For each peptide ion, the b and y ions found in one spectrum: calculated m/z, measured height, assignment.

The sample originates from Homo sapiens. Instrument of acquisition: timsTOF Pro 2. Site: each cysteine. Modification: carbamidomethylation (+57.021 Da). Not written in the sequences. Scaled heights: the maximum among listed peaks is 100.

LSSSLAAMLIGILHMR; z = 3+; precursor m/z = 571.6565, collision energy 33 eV
556.302 13 y4
726.408 54 y6
839.492 11 y7
952.576 13 y8
1154.654 100 y10

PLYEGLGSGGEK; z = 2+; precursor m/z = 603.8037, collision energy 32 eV
276.155 17 y2
333.177 5 y3
374.207 9 b3
390.198 18 y4
477.230 4 y5
503.250 17 b4
534.252 61 y6
560.271 4 b5
647.336 50 y7
673.356 11 b6
704.357 65 y8
833.400 28 y9
996.463 100 y10
1060.495 10 b11
1109.547 29 y11

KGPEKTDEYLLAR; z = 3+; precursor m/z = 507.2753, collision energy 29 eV
246.156 8 y2
283.176 55 b3
359.240 39 y3
412.219 20 b4
472.324 100 y4
540.314 40 b5
554.803 33 y9++
619.325 23 y10++
635.388 51 y5
641.362 23 b6
667.851 34 y11++
696.362 35 y12++
756.389 22 b7
764.430 65 y6
879.457 37 y7
885.431 22 b8
980.505 52 y8
1108.600 16 y9
1274.663 42 b11

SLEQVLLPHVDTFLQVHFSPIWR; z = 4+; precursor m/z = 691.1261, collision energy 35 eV
458.225 55 b4
471.751 51 y7++
557.293 33 b5
571.335 44 y4
641.856 28 y10++
658.367 60 y5
740.396 28 b13++
765.914 15 y12++
805.436 13 y6
942.494 100 y7
990.018 56 y16++
1041.563 13 y8
1282.705 39 y10
1429.774 45 y11

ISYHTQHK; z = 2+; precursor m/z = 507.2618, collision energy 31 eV
284.172 31 y2
412.230 42 y3
501.246 79 b4
513.278 31 y4
602.293 53 b5
650.337 32 y5
730.352 13 b6
813.400 100 y6
900.432 35 y7